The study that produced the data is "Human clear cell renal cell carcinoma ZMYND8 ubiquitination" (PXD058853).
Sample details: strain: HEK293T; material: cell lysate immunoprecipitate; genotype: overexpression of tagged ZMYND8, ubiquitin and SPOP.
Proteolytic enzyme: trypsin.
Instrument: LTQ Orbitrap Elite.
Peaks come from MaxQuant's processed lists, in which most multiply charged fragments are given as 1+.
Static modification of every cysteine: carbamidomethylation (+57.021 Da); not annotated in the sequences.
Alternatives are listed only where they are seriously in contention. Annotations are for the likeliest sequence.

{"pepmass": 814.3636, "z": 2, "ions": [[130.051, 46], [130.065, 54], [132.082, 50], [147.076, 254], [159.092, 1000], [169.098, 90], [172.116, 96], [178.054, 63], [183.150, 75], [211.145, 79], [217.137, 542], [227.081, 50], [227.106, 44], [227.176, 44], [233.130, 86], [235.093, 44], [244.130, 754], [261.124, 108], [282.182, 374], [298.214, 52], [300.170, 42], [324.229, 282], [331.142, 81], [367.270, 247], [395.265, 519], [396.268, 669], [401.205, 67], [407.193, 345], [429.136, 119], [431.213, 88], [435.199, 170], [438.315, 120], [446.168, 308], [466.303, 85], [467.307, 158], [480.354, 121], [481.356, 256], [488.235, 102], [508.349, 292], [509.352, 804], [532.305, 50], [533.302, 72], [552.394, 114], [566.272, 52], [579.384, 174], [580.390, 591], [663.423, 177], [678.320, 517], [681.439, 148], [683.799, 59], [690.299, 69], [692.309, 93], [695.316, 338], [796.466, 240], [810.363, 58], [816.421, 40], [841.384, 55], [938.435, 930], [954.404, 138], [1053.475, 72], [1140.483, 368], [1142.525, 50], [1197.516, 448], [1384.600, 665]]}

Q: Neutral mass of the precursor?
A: The value is 1626.713 Da, the product of (m/z − 1.00728) and 2.

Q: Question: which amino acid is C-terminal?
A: Q (glutamine).

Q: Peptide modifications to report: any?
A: No modifications to list.

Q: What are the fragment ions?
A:
ion	m/z
y1+	147.076
y2+	244.130
y6+	678.320
y7+	841.384
y8+	938.435
y9+	1053.475
y10+	1140.483
y11+	1197.516
y12++	692.309
b3+	431.213
b4+	488.235
b6+	690.299
b12+	1384.600
y1-NH3+	130.051
y2-NH3+	227.106
b12-H2O++	683.799
a2+	217.137
internal-PY-CO	233.130
internal-PY	261.124
internal-LW	300.170
internal-WGS	331.142
internal-PHAE	435.199
internal-WGSD	446.168
internal-PYPHA	566.272
internal-PYPHAE	695.316
W immonium	159.092

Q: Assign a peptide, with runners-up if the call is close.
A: MLWGSDPYPHAEPQ
Estimated probability: 99%

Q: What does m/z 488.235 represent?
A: That peak, m/z 488.235, is b4+: the first 4 residues (MLWG), charge 1+.

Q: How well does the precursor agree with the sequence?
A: Theoretical m/z = 814.3641, thus error = -0.6 ppm.